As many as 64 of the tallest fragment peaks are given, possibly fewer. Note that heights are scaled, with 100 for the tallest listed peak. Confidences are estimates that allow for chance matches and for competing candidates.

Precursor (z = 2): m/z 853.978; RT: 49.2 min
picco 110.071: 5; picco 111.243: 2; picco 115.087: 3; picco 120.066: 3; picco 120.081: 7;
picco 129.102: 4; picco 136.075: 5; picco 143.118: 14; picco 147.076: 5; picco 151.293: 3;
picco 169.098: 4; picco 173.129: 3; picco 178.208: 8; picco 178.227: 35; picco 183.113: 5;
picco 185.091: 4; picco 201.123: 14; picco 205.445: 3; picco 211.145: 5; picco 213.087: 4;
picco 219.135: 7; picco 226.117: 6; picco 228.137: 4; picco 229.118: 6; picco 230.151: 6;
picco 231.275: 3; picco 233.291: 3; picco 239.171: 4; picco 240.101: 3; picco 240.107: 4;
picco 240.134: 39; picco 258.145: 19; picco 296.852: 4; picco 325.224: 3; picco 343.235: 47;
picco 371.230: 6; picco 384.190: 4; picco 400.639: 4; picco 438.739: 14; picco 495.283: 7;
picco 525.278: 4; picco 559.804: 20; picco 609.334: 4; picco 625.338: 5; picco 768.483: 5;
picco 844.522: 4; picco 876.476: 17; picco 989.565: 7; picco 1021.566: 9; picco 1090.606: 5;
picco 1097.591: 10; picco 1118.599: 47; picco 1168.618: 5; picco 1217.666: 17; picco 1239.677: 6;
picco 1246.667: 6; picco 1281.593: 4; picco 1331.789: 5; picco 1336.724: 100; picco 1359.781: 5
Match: LSGIPAAPRGTPQIEVT, probability 99%
Theoretical neutral mass: 1705.9363 Da; Intensity explained: 48%; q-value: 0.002; Order not fixed by the main ion series: L1-S2, P8-T11, P12-I14
Matched peaks:
1336.724,y13
343.235,a4
240.134,b3-H2O
258.145,b3
201.123,b2
1097.591,y10
1021.566,b11
219.135,y2
230.151,a3
371.230,b4
1239.677,y12
183.113,b2-H2O
1359.781,b14
1331.789,a14
1168.618,y11
384.190,int GTPQ
173.129,a2
120.066,y1

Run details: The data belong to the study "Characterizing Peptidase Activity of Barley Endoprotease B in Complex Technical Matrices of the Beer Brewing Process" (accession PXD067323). The study covers Hordeum vulgare subsp. vulgare and Komagataella phaffii. The experiment did not involve protease digestion of the sample. The instrument in this experiment was Orbitrap Fusion Lumos; ions were fragmented by HCD.